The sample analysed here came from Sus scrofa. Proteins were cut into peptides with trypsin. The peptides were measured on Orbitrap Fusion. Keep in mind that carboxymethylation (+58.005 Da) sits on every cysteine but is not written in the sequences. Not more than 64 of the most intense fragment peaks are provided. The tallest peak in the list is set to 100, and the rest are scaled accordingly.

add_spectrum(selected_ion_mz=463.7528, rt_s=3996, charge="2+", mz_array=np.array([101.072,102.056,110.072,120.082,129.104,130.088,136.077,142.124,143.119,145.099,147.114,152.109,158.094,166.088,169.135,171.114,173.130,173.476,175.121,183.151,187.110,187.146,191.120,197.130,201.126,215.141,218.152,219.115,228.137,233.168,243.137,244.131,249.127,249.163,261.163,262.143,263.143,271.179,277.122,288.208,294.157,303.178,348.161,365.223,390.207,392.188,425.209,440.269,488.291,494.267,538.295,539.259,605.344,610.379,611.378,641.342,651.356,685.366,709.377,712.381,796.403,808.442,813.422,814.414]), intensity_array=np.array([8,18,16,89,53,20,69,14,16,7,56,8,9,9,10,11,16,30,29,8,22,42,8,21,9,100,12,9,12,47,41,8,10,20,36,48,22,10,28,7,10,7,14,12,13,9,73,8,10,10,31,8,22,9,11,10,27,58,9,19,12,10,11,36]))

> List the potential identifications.
LTAFEFAK
Estimated confidence: high

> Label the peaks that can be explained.
147.114 (y1), 218.152 (y2), 365.223 (y3), 494.267 (y4), 641.342 (y5), 712.381 (y6), 813.422 (y7), 215.141 (b2), 129.104 (y1-H2O), 130.088 (y1-NH3), 201.126 (y2-NH3), 796.403 (y7-NH3), 197.130 (b2-H2O), 187.146 (a2), 348.161 (internal AFE), 102.056 (imm. E), 120.082 (imm. F)